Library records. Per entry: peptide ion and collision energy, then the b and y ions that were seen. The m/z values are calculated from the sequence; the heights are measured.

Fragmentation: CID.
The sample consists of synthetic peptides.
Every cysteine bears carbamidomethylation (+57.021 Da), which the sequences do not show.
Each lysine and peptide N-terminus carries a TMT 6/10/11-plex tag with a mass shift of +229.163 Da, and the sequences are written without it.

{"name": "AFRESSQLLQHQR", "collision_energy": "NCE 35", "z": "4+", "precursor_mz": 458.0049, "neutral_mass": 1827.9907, "peaks": [[175.1190, 70, "y1"], [220.6219, 40, "y3 2+"], [284.6512, 30, "y4 2+"], [303.1775, 110, "y2"], [341.1932, 20, "y5 2+"], [366.2001, 10, "y9 3+"], [367.2133, 20, "b4 2+"], [397.7352, 20, "y6 2+"], [409.2143, 20, "y10 3+"], [440.2365, 300, "y3"], [505.2805, 80, "y8 2+"], [509.6141, 400, "b11 3+"], [510.2708, 120, "y12 3+"], [518.2747, 670, "b7 2+"], [548.7965, 40, "y9 2+"], [552.3003, 90, "b12 3+"], [568.2950, 340, "y4"], [574.8167, 1000, "b8 2+"], [604.3768, 10, "b3"], [613.3178, 30, "y10 2+"], [631.3588, 210, "b9 2+"], [681.3791, 80, "y5"], [695.3880, 170, "b10 2+"], [763.9175, 20, "b11 2+"], [794.4631, 10, "y6"]]}

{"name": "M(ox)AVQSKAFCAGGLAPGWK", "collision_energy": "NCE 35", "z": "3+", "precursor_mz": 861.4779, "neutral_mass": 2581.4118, "peaks": [[376.2757, 71, "y1"], [669.3862, 143, "b8 2+"], [716.4293, 1000, "y4"], [749.4016, 143, "b9 2+"], [784.9201, 143, "b10 2+"], [787.4664, 286, "y5"], [813.4308, 71, "b11 2+"], [841.9416, 214, "b12 2+"], [898.4836, 286, "b13 2+"], [934.0021, 571, "b14 2+"], [954.5319, 71, "y14 2+"], [1014.5934, 143, "y8"], [1018.5612, 71, "y15 2+"], [1068.0955, 71, "y16 2+"], [1085.6305, 71, "y9"], [1103.6140, 71, "y17 2+"], [1104.0790, 143, "b17 2+"]]}

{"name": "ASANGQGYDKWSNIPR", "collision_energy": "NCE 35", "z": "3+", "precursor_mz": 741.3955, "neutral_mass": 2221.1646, "peaks": [[272.1717, 70, "y2"], [301.2073, 70, "b1"], [385.2558, 20, "y3"], [388.2393, 40, "b2"], [459.2765, 40, "b3"], [499.2987, 40, "y4"], [565.3376, 1000, "y7 2+"], [573.3194, 60, "b4"], [586.3307, 70, "y5"], [622.8511, 30, "y8 2+"], [630.3409, 80, "b5"], [704.3828, 90, "y9 2+"], [725.8882, 230, "b10 2+"], [732.8935, 120, "y10 2+"], [758.3994, 80, "b6"], [772.4100, 70, "y6"], [796.9228, 30, "y11 2+"], [815.4209, 60, "b7"], [818.9279, 90, "b11 2+"], [825.4335, 130, "y12 2+"], [862.4438, 60, "b12 2+"], [882.4550, 70, "y13 2+"], [917.9735, 80, "y14 2+"], [919.4653, 470, "b13 2+"], [961.4896, 290, "y15 2+"], [976.0073, 350, "b14 2+"], [978.4843, 40, "b8"], [1024.5337, 270, "b15 2+"], [1093.5111, 380, "b9"], [1129.6680, 50, "y7"], [1244.6949, 10, "y8"], [1464.7797, 10, "y10"]]}

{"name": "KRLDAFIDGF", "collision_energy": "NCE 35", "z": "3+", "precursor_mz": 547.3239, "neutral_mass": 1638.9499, "peaks": [[166.0863, 53, "y1"], [223.1077, 79, "y2"], [338.1347, 26, "y3"], [451.2187, 26, "y4"], [486.3238, 342, "b4 2+"], [521.8423, 79, "b5 2+"], [587.4281, 26, "b1"], [595.3765, 263, "b6 2+"], [651.9185, 421, "b7 2+"], [669.3243, 26, "y6"], [709.4320, 1000, "b8 2+"], [737.9427, 605, "b9 2+"], [743.5292, 53, "b2"]]}